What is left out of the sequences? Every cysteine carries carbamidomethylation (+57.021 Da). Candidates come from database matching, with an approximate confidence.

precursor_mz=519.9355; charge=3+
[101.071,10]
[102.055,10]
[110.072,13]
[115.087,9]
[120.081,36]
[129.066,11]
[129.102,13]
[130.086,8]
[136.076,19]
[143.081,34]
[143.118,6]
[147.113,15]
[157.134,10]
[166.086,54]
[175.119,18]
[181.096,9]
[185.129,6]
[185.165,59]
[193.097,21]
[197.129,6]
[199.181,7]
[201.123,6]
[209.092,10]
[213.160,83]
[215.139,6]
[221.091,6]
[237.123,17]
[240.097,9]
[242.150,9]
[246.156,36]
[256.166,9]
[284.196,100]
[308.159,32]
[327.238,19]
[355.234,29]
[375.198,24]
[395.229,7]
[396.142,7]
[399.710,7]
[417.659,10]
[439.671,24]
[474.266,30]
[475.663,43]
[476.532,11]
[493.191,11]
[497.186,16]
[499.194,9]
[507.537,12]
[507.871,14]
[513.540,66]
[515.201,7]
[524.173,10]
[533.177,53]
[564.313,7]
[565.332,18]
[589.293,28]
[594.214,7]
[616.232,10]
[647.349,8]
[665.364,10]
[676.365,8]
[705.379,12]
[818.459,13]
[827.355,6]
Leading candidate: EQIELFHQLSGEK (prob. 0.60) / something else (prob. 0.40)
Measured neutral mass: 1556.785 Da
Assigned peaks: [(120.081, "immonium F"), (147.113, "y1"), (110.072, "immonium H"), (129.102, "y1-H2O"), (101.071, "immonium Q"), (102.055, "a1"), (240.097, "b2-H2O"), (130.086, "y1-NH3"), (399.710, "y7^2")]

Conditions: Protease: trypsin. Fragmentation was done with HCD.